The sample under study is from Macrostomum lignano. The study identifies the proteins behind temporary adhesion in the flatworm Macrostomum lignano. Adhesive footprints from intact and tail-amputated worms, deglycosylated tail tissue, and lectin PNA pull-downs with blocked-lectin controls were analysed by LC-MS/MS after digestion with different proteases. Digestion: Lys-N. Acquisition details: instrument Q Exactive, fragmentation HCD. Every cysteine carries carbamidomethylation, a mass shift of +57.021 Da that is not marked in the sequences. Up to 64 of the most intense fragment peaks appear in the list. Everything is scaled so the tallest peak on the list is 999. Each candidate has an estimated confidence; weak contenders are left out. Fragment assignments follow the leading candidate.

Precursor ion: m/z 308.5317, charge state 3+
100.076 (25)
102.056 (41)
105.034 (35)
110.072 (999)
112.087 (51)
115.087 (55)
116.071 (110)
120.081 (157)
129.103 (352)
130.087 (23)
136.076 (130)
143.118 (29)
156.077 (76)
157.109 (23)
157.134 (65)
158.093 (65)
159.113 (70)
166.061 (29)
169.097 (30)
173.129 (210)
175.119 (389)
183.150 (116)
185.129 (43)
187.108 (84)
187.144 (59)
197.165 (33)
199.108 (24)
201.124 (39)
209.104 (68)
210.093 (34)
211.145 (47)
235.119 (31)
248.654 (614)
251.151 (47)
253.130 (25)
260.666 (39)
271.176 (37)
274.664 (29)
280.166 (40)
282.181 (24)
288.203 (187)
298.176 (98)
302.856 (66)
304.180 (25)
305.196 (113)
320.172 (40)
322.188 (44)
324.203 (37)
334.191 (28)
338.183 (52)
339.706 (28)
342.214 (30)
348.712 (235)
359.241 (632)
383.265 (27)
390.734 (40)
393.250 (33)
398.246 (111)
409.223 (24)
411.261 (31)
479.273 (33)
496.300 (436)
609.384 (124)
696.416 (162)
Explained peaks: 175.119 (y1) | 288.203 (y2) | 359.241 (y3) | 496.300 (y4) | 248.654 (y4^2) | 609.384 (y5) | 305.196 (y5^2) | 696.416 (y6) | 348.712 (y6^2) | 398.246 (y7^2) | 157.109 (y1-H2O) | 158.093 (y1-NH3) | 271.176 (y2-NH3) | 342.214 (y3-NH3) | 479.273 (y4-NH3) | 339.706 (y6-H2O^2) | 211.145 (b2-NH3) | 298.176 (b3-NH3) | 411.261 (b4-NH3) | 274.664 (b5-NH3^2) | 302.856 (prec-NH3^3) | 157.134 (int(AL-CO)) | 159.113 (int(VS-CO)) | 169.097 (int(VS-H2O)) | 173.129 (int(SL-CO)) | 185.129 (int(AL)) | 187.108 (int(VS)) | 201.124 (int(SL)) | 209.104 (int(HA)) | 251.151 (int(LH)) | 320.172 (int(SLH-H2O)) | 322.188 (int(LHA)) | 338.183 (int(SLH)) | 409.223 (int(SLHA)) | 110.072 (Imm-H) | 112.087 (Imm-R-NH3)
Putative peptide: KVSLHALR
Confidence: near certain
Not ruled out: n/a
Modified residues: none
Chemical formula: C41H74N14O10
Calculated mass: 922.5712 Da
Precursor mass error: +2.2 ppm
Cleavages seen: 7 of 7
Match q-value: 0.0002
From protein: Ig-like domain-containing protein (A0A1I8G8W8)
Position in protein: 421-428
Neutral mass: 922.573 Da